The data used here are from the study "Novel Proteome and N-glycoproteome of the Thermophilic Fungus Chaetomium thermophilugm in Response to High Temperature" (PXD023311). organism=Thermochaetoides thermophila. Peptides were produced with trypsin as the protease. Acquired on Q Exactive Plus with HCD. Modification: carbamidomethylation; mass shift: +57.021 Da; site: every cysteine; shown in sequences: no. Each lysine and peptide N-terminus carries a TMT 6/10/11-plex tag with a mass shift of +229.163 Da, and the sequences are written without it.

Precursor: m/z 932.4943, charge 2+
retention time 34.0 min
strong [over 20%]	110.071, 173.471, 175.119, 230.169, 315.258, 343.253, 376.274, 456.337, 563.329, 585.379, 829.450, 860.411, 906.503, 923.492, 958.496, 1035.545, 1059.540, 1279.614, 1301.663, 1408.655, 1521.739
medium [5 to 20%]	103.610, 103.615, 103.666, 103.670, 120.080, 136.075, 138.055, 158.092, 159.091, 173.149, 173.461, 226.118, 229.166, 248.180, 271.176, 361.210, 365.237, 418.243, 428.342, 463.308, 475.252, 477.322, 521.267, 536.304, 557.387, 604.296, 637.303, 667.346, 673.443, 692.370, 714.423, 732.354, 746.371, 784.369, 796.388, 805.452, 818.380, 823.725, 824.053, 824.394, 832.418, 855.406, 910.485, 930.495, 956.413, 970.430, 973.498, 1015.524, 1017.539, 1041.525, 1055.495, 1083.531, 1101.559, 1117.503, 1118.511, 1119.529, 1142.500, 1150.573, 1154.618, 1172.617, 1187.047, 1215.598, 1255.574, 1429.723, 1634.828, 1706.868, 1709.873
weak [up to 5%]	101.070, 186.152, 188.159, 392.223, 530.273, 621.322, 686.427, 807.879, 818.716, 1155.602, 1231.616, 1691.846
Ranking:
#1 LLEEDETLEQFLR: 99%
Elemental formula: C80[13C]4H135N18[15N]O28
Precursor error: -4.7 ppm
Matched intensity: 57%
Bond coverage: 11 of 12
Annotated peaks: 101.07 immonium Q, 120.08 immonium F, 158.09 y1-NH3, 175.12 y1, 230.17 whole tag, 271.18 y2-NH3, 315.26 a1, 343.25 b1, 418.24 y3-NH3, 428.34 a2, 456.34 b2, 557.39 a3, 563.33 y4, 585.38 b3, 686.43 a4, 692.37 y5, 714.42 b4, 805.45 y6, 829.45 b5, 906.50 y7, 923.49 precursor-H2O++, 930.50 a6, 958.50 b6, 1017.54 y8-H2O, 1035.55 y8, 1041.53 b7-H2O, 1059.54 b7, 1150.57 y9, 1154.62 b8-H2O, 1172.62 b8, 1279.61 y10, 1301.66 b9, 1408.66 y11, 1429.72 b10, 1521.74 y12